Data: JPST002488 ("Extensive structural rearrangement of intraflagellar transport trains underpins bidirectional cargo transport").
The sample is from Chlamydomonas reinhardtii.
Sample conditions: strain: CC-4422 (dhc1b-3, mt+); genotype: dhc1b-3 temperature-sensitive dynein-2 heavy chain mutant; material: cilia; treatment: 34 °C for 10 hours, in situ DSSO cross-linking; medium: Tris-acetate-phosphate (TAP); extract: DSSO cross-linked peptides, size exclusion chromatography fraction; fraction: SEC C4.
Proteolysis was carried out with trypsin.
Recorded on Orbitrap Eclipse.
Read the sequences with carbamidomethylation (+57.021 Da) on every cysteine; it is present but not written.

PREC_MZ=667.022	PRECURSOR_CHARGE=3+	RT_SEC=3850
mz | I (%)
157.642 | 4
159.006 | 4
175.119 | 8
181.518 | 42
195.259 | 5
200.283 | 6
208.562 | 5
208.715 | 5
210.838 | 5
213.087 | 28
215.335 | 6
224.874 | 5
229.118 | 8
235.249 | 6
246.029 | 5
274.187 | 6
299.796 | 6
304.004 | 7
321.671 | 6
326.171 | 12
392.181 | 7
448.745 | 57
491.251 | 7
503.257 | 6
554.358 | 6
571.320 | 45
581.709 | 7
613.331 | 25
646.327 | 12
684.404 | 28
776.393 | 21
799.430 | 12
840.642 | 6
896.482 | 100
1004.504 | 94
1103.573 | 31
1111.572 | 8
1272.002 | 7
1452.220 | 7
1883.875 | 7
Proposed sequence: ERDVIYLDVPDLPAEVR
Certainty: 99%
Modified residues: none; Chemical formula: C89H143N23O29; Theoretical neutral mass: 1998.0422 Da; Share of listed intensity explained: 73%; Backbone bonds with an ion: 9 of 16; Protein: Flagellar radial spoke protein 1 (RSP1, Q27YU0); Position in protein: 351-367; Protein's organism: Chlamydomonas reinhardtii
Marked peaks: 175.12 -> y1, 213.09 -> int. PD, 229.12 -> int. LD, 274.19 -> y2, 326.17 -> int. PDL, 392.18 -> int. YLD, 448.75 -> y8^2, 491.25 -> int. DVIY, 571.32 -> y5, 613.33 -> b5, 684.40 -> y6, 776.39 -> b6, 799.43 -> y7, 896.48 -> y8, 1004.50 -> b8, 1103.57 -> b9